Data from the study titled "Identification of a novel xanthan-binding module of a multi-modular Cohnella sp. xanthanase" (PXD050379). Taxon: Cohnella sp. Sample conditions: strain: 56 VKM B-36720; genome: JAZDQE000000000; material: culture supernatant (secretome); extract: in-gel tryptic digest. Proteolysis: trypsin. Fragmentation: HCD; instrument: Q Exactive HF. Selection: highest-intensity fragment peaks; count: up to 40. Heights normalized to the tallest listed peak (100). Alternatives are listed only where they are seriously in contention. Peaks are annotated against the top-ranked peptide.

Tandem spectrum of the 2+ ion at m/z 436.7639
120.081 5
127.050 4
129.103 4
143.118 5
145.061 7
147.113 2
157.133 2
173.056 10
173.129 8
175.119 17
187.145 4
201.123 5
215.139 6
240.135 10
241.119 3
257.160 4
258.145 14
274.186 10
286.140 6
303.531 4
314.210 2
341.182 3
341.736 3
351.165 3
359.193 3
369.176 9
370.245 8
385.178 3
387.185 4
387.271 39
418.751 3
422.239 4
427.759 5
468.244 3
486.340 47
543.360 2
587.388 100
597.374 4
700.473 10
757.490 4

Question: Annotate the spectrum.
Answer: 587.39 = y5 | 486.34 = y4 | 387.27 = y3 | 175.12 = y1 | 258.15 = a3 | 274.19 = y2 | 173.06 = b2 | 700.47 = y6 | 369.18 = b4-H2O | 173.13 = int(TV-CO) | 370.25 = y3-NH3 | 145.06 = a2 | 286.14 = b3 | 215.14 = int(LT) | 427.76 = precursor-H2O++ | 201.12 = int(TV) | 757.49 = y7 | 257.16 = y2-NH3 | 387.19 = b4 | 187.15 = int(LT-CO) | 359.19 = a4 | 468.24 = b5-H2O | 341.74 = y6-H2O++ | 314.21 = int(LTV)

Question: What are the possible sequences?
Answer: N(+0.98)GLTVLVR [firm, 99%]